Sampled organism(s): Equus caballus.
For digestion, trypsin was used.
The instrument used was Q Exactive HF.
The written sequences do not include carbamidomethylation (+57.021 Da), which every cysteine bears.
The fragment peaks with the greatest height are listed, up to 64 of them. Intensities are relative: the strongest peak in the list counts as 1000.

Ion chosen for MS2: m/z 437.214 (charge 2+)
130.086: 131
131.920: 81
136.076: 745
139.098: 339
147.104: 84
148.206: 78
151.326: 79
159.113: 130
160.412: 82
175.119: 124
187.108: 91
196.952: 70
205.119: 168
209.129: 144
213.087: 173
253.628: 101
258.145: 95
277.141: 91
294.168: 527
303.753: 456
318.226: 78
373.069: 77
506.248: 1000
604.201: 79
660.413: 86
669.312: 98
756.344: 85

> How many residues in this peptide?
Its length is 7 residues.

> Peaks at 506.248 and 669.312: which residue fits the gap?
A gap of 163.064 fits tyrosine (Y), residue mass 163.063.

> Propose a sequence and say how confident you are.
RHPDYSV
Confidence in the match: probable
Alternatives: none in contention

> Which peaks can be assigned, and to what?
136.076 Y immonium; 187.108 y2-18; 205.119 y2; 213.087 internal-PD; 253.628 b4^2; 277.141 b2-17; 294.168 b2; 506.248 b4; 669.312 b5; 756.344 b6

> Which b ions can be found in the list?
b2, b4, b5 and b6.

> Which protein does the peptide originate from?
Albumin (ALB, P35747), residues 360 to 366 (not unique: other genes encoding it, 1).

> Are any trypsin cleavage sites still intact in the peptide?
No cut occurred after R1, so the count is 1.

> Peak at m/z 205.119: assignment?
Identity of m/z 205.119: y2 - the last 2 residues (SV), charge 1+.